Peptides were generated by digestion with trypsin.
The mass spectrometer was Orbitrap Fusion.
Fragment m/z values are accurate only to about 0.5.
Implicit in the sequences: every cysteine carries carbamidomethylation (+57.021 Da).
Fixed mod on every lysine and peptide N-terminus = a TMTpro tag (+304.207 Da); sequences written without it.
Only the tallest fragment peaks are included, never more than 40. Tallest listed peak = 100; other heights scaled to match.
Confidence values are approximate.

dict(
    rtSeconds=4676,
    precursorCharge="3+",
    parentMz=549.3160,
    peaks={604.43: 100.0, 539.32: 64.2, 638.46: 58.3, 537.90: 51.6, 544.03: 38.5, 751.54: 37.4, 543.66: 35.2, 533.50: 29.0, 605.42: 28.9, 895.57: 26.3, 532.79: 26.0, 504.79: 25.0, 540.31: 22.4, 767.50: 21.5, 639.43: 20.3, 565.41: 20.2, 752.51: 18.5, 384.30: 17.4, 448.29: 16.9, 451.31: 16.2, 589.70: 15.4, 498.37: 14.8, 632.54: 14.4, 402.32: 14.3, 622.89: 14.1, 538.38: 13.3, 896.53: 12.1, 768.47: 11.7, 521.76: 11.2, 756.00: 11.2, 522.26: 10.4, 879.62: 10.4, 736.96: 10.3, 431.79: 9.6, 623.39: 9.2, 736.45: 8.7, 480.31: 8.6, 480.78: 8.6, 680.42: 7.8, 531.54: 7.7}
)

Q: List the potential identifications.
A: DIAYQLVHNIR
Assignment confidence: 99%

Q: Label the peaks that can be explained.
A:
604.43: b3
539.32: y4
638.46: y5
751.54: y6
543.66: parent-H2O(3+)
533.50: b2
605.42: b3 M+1
895.57: b5
504.79: b6(2+)
540.31: y4 M+1
767.50: b4
639.43: y5 M+1
752.51: y6 M+1
384.30: y3-H2O or b4(2+)
448.29: b5(2+)
402.32: y3
622.89: b8(2+)
896.53: b5 M+1
768.47: b4 M+1
879.62: y7
736.45: b10(2+)

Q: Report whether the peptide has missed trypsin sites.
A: Zero.

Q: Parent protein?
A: Alkaline phosphatase (ALPL, A0A1D5R5B1), residues 203 to 213.

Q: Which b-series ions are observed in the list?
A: b2, b3, b4, b5, b6, b8 and b10.